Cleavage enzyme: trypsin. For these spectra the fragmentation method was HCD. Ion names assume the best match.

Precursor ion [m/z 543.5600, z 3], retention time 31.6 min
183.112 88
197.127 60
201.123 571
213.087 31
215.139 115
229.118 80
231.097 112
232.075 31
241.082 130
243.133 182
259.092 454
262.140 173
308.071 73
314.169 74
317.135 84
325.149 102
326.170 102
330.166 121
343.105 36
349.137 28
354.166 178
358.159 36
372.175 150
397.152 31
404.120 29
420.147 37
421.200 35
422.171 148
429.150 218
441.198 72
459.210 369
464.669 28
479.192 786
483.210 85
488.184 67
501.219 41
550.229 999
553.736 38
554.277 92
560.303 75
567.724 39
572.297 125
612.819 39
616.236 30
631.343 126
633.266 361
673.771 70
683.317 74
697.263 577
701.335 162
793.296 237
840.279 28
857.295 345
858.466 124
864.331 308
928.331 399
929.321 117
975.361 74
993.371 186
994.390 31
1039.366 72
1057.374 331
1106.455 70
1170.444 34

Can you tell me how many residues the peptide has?
A total of 14 residues.

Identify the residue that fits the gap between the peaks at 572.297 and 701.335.
The spacing of 129.038 matches glutamate (E), whose residue mass is 129.043.

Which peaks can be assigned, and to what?
183.11 b2-H2O, 201.12 b2, 215.14 internal EI-CO, 229.12 internal VE, 231.10 y4-H2O++, 232.08 internal AC(cam), 241.08 internal EE-H2O, 243.13 internal EI, 259.09 internal EE, 262.14 y2, 308.07 internal C(cam)M(ox), 314.17 internal IEA, 317.14 y6-CH4SO++, 330.17 b3, 349.14 y6++, 354.17 internal EEI-H2O, 358.16 internal VEE, 372.18 internal EEI, 397.15 y7-CH4SO++, 404.12 internal AGC(cam)D, 420.15 y7-H2O++, 422.17 y3, 429.15 y7++, 441.20 b4-H2O, 459.21 b4, 464.67 y8++, 479.19 y4, 501.22 internal EEIE, 550.23 y5, 554.28 b5-H2O, 572.30 b5, 633.27 y6-CH4SO, 697.26 y6, 701.34 b6, 793.30 y7-CH4SO, 857.30 y7, 864.33 y8-CH4SO, 928.33 y8, 993.37 y9-CH4SO, 1039.37 y9-H2O, 1057.37 y9, 1106.46 y10-CH4SO

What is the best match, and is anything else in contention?
TVEEIEAC(cam)M(ox)AGC(cam)DK
Certainty: 0.99

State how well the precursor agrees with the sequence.
The error is +3.3 ppm relative to the theoretical m/z of 543.5582.